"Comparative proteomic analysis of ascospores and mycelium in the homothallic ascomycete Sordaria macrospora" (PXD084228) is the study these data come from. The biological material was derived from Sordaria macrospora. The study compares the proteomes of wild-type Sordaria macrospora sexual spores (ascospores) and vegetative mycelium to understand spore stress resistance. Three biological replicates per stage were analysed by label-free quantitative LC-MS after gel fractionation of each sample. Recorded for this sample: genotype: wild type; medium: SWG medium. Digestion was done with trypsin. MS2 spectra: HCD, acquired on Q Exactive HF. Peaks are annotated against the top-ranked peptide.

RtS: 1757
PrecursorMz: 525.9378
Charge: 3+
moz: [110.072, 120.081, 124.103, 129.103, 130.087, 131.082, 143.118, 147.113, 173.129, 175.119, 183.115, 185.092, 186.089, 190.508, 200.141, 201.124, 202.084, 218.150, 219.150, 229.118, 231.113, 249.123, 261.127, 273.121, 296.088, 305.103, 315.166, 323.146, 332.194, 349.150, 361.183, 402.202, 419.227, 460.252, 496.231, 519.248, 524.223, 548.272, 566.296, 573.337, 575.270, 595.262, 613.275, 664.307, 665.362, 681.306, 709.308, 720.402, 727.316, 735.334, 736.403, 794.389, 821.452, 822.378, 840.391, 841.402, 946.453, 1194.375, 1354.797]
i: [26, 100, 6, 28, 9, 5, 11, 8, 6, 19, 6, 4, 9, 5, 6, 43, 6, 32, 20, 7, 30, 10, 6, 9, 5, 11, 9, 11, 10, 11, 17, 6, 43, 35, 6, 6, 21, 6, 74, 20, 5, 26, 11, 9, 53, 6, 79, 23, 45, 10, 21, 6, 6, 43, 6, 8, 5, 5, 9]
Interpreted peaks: 147.113 [y(1)] | 218.150 [y(2)] | 332.194 [y(3)] | 419.227 [y(4)] | 566.296 [y(5)] | 665.362 [y(6)] | 736.403 [y(7)] | 613.275 [b(5)] | 727.316 [b(6)] | 840.391 [b(7)] | 129.103 [y(1)-H2O] | 130.087 [y(1)-NH3] | 200.141 [y(2)-H2O] | 201.124 [y(2)-NH3] | 315.166 [y(3)-NH3] | 402.202 [y(4)-NH3] | 524.223 [b(4)-H2O] | 595.262 [b(5)-H2O] | 709.308 [b(6)-H2O] | 822.378 [b(7)-H2O] | 249.123 [a(2)] | 186.089 [internal AN] | 202.084 [internal SN] | 273.121 [internal SNA] | 323.146 [internal HAN] | 349.150 [internal FSN] | 110.072 [imm(H)] | 120.081 [imm(F)]
Match: EFQHANIAVFSNAK
Conf.: 0.99
Alternatives: none
Mods: none
Error: +4.7 ppm
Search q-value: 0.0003
Protein's organism: Sordaria macrospora
Precursor neutral mass: 1574.792 Da